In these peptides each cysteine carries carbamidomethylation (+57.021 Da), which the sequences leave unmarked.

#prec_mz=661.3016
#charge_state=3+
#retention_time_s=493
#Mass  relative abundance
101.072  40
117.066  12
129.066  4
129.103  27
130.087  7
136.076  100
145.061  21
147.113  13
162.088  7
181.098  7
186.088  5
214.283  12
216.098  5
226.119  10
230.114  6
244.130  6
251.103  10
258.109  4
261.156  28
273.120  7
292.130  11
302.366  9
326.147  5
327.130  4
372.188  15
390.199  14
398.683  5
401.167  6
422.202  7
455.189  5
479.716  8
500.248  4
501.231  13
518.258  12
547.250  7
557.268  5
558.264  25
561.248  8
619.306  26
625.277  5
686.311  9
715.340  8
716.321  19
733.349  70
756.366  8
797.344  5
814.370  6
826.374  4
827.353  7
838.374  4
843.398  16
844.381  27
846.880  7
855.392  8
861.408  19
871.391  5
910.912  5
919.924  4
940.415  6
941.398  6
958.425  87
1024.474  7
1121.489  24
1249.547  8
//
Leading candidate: SGQERPTSDYQNTQENK [almost certain, 99%]
Formula: C79H124N26O34
Share of listed intensity explained: 86%
Bonds covered: 13 of 16
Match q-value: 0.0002
Source protein: Type 4 apparatus protein DotY (dotY, Q5ZYR7)
Protein positions: 72-88
Taxon: Legionella pneumophila
Peptide ends: one end was not made by the enzyme
What each peak is:
- 147.113: y1
- 261.156: y2
- 390.199: y3
- 518.258: y4
- 619.306: y5
- 733.349: y6
- 861.408: y7
- 1024.474: y8
- 855.392: y14++
- 145.061: b2
- 273.120: b3
- 558.264: b5
- 756.366: b7
- 843.398: b8
- 422.202: b8++
- 958.425: b9
- 479.716: b9++
- 1121.489: b10
- 561.248: b10++
- 1249.547: b11
- 625.277: b11++
- 129.103: y1-H2O
- 130.087: y1-NH3
- 244.130: y2-NH3
- 372.188: y3-H2O
- 500.248: y4-H2O
- 501.231: y4-NH3
- 715.340: y6-H2O
- 716.321: y6-NH3
- 844.381: y7-NH3
- 846.880: y14-NH3++
- 910.912: y15-NH3++
- 826.374: b8-NH3
- 940.415: b9-H2O
- 941.398: b9-NH3
- 117.066: a2
- 186.088: GQ internal
- 216.098: NT internal
- 230.114: TQ internal
- 258.109: QE internal
- 292.130: YQ internal
- 401.167: PTSD internal
- 101.072: imm. Q
- 136.076: imm. Y

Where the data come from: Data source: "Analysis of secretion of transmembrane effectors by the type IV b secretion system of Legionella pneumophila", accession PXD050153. The sample originates from Legionella pneumophila. Peptides were generated by digestion with trypsin. Acquisition details: instrument Q Exactive, fragmentation HCD.